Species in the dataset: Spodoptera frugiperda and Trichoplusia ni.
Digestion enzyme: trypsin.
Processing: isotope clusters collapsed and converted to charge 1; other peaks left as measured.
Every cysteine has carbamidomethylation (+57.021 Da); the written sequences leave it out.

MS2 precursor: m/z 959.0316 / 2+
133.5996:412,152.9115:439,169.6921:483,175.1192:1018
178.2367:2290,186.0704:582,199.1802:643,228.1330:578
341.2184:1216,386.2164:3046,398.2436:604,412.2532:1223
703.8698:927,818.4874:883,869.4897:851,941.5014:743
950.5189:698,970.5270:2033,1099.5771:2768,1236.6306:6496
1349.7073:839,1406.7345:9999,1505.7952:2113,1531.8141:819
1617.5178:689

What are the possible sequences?
LLNAVGLHETQEILPNR
Probability: 0.99
Other contenders: none

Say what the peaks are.
175.12 → y1
199.18 → a2
228.13 → int(LN)
341.22 → b3
386.22 → y3
412.25 → b4
703.87 → y12(2+)
818.49 → b8
869.49 → y7
950.52 → parent-NH3(2+)
970.53 → y8
1099.58 → y9
1236.63 → y10
1349.71 → y11
1406.73 → y12
1505.80 → y13